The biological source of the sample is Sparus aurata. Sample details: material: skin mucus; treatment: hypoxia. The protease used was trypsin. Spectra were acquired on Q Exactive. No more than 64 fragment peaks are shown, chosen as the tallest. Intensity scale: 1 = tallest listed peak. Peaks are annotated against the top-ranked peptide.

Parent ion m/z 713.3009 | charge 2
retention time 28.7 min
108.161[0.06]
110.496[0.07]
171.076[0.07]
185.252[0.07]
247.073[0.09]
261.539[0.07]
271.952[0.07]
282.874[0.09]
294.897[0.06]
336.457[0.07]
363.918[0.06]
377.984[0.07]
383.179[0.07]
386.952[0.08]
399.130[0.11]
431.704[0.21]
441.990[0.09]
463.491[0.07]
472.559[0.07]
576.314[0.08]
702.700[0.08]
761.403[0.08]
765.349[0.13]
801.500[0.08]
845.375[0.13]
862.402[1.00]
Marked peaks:
- y6, 765.35
- y6(2+), 383.18
- y7 +P, 862.40
- y7(2+), 431.70
- b2 +MD, 247.07
- y7-NH3, 845.38
ID: MDSTEPPYSENR
Est. probability: 90%
Chemical formula: C58H88N16O24S
Error: -0.4 ppm
Matched intensity: 52%
From protein: Elongation factor 1-alpha (LOC115578801, A0A671YTV1)
Protein's organism: Sparus aurata
Neutral mass: 1424.587 Da
Residues the ladder does not order: M1-D2, S3-E5, P7-R12